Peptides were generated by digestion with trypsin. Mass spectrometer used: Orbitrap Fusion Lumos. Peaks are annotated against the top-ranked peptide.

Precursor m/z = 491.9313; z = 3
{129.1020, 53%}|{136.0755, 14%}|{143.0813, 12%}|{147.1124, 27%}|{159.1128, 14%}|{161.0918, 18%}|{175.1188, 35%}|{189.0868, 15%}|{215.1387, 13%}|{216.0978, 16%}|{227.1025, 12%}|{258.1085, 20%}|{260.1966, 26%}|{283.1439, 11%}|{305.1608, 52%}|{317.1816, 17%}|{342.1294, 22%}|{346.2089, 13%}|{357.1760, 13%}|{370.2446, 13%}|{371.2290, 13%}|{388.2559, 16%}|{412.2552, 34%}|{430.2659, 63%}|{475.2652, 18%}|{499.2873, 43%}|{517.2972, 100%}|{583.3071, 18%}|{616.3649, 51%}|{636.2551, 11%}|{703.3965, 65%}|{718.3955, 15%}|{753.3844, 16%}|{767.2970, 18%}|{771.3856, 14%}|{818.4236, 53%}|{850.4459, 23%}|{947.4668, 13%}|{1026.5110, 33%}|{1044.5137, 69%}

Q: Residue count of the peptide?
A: It contains 13 residues.

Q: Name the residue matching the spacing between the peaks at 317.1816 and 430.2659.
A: The separation is 113.0843, consistent with leucine or isoleucine (L/I) at residue mass 113.0841.

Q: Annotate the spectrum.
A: y1 = 147.1124; y2 = 260.1966; y3 = 388.2559; y4 = 517.2972; y5 = 616.3649; y6 = 703.3965; y7 = 818.4236; y8 = 947.4668; y9 = 1044.5137; b2 = 189.0868; b3 = 317.1816; b4 = 430.2659; b7 = 771.3856; y1-H2O = 129.1020; y3-H2O = 370.2446; y3-NH3 = 371.2290; y4-H2O = 499.2873; y9-H2O = 1026.5110; b4-H2O = 412.2552; a2 = 161.0918; internal PE = 227.1025; internal EQ = 258.1085; internal PED = 342.1294; internal VEQ = 357.1760

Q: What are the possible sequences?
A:
1) STKLPEDSVEQLK (99%)

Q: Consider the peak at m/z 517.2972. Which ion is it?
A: At m/z 517.2972 the ion is y4, which denotes the last 4 residues (EQLK), charge 1+.

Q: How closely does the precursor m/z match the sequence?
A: The m/z calculates to 491.9314, so the error is -0.1 ppm.

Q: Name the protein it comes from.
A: MICOS complex subunit MIC60 (g.36590, A0A1B6F2J6, Cuerna arida), residues 279 to 291.